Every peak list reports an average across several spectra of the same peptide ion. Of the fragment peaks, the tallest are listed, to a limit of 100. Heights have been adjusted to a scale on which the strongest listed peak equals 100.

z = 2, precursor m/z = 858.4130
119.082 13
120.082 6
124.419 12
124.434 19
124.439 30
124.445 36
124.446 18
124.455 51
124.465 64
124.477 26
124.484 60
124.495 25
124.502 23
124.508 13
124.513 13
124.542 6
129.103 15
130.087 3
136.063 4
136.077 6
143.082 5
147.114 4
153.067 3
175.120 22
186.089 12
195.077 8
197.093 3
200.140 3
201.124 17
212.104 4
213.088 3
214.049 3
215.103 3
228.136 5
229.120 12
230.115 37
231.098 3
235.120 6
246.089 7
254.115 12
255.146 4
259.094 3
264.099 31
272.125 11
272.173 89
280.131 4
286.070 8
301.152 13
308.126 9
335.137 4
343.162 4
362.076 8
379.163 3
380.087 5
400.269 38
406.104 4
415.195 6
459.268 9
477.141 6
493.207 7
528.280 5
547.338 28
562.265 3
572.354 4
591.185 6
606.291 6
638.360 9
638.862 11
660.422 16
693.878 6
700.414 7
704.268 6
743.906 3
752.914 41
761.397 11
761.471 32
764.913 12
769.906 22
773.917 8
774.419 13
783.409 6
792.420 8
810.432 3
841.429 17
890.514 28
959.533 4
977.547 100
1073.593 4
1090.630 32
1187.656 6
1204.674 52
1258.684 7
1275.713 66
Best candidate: MT(ph)QANLSETLFKPR
Posterior probability: 99%
Modifications: phosphorylation on T2
Formula: C71H119N20O25PS
Calculated mass: 1714.8114 Da
Intensity explained: 38%
Cleavages seen: 11 of 13
From protein: Esterase FrsA (frsA, P04335)
Annotation:
mz,ion
120.082,imm. F
175.120,y(1)
255.146,y(2)-17
272.173,y(2)
400.269,y(3)
547.338,y(4)
638.360,y(11)(2+)
638.862,y(11)(2+) isotope
660.422,y(5)
693.878,y(12)-17(2+)
743.906,y(13)-98(2+)
761.471,y(6)
890.514,y(7)
959.533,y(8)-18
977.547,y(8)
1090.630,y(9)
1187.656,y(10)-17
1204.674,y(10)
1258.684,y(11)-17
1275.713,y(11)

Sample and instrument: Biological source: Escherichia coli. Note that fragmentation was by HCD.